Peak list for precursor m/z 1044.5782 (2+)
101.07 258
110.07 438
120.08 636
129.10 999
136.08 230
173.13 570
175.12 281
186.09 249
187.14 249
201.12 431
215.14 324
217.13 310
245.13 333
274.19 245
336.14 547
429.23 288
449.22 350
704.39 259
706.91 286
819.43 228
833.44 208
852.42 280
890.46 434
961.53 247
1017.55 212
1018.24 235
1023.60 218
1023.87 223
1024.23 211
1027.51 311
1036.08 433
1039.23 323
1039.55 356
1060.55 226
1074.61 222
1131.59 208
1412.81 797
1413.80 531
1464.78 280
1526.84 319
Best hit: GMFLLNPLQLKDELTSIR (0.90)
Mods: none
Chemical formula: C94H158N24O27S
Theoretical neutral mass: 2087.1449 Da
Explained intensity: 33%
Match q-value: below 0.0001
Protein match: Alpha/beta hydrolase (Amuc_0194, B2UM89)
Protein's organism: Akkermansia muciniphila
Neutral mass: 2087.142 Da
Stretches of unproven order: G1-F3, P7-Q9, D12-I17
Assignments: 1412.81 -> y(12), 120.08 -> imm F, 336.14 -> b(3), 1036.08 -> precursor-NH3^2, 449.22 -> b(4), 1526.84 -> y(13), 706.91 -> y(12)^2, 175.12 -> y(1), 101.07 -> imm Q, 961.53 -> y(8), 1074.61 -> y(9), 833.44 -> y(7)

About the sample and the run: The sample material stems from Akkermansia muciniphila ATCC BAA-835. The sample: strain: MucT (ATCC BAA-835); material: cells; medium: basal medium; treatment: vehicle control; time: 21 h. The peptides result from digestion with trypsin. Which instrument and fragmentation? Orbitrap Exploris 480 and HCD.